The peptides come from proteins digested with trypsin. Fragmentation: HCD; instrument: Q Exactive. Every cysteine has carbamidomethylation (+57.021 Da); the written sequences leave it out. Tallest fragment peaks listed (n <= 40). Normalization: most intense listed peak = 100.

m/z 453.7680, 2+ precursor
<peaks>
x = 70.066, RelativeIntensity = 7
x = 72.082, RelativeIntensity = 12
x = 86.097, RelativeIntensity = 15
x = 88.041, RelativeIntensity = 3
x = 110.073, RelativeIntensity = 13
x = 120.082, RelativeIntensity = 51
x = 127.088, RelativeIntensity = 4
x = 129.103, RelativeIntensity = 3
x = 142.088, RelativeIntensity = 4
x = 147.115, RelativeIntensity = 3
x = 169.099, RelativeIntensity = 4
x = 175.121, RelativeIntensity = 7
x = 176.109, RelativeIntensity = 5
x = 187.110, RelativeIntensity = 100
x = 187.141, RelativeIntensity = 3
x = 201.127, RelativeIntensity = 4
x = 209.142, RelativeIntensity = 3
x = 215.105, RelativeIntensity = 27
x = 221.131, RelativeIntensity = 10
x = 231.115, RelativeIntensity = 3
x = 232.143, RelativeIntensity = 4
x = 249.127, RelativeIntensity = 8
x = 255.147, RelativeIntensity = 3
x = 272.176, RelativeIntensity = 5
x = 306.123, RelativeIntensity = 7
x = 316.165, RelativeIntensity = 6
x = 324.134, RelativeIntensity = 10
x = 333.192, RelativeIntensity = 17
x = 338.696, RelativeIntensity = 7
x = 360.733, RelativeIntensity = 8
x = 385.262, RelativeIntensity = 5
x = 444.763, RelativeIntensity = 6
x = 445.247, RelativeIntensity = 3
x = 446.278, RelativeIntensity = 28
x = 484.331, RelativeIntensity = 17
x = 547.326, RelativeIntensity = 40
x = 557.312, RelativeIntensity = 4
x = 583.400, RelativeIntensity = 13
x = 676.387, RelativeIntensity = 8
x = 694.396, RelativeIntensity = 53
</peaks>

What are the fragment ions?
70.066 immonium P | 72.082 immonium V | 86.097 immonium L/I | 110.073 immonium H | 175.121 y(1) | 255.147 y(2)-NH3 | 272.176 y(2) | 306.123 b(3)-H2O | 324.134 b(3) | 360.733 y(6)^2 | 385.262 y(3) | 444.763 parent-H2O^2 | 484.331 y(4) | 583.400 y(5)

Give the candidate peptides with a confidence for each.
EGHVVIPR (very strong, 99%)

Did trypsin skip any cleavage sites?
None were missed.

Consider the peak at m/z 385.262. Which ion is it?
The annotation at m/z 385.262 is y(3), which stands for the last 3 residues (IPR), charge 1+.

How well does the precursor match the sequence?
From the calculated m/z, 453.7614, an error of +14.5 ppm follows.